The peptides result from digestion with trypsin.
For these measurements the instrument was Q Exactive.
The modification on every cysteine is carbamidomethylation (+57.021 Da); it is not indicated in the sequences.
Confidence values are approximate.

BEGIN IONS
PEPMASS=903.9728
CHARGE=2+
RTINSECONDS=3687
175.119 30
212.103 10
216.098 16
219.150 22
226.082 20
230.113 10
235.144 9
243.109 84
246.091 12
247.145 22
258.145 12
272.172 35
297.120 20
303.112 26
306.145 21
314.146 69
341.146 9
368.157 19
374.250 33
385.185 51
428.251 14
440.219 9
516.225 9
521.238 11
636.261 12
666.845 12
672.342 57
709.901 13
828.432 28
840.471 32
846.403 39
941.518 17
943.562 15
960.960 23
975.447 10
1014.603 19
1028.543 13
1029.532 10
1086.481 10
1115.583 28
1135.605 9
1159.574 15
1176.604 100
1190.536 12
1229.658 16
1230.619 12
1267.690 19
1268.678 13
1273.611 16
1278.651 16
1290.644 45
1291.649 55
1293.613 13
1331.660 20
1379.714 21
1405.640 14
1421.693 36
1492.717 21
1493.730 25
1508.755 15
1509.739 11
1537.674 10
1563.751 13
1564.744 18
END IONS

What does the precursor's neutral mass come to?
1805.931 Da, found by subtracting 1.00728 from the m/z and multiplying the difference by 2.

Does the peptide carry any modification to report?
Nope.

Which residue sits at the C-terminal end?
R = arginine.

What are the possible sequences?
GLKETYSSLGVPASGNAR
Posterior probability: 0.99

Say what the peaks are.
y_1 +R = 175.119 | y_7 = 672.342 | y_9 +GV = 828.432 | y_10 +L = 941.518 | y_11 +S = 1028.543 | y_12 +S = 1115.583 | y_13 +Y = 1278.651 | y_14 +T = 1379.714 | y_15 +E = 1508.755 | b_4 = 428.251 | b_11 = 1135.605

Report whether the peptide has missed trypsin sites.
1, after K3.

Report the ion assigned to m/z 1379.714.
The annotation at m/z 1379.714 is y_14, which stands for the last 14 residues (TYSSLGVPASGNAR), charge 1+.

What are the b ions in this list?
b4 and b11.

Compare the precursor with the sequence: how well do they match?
m/z (calc) = 903.9709; error = +2.1 ppm.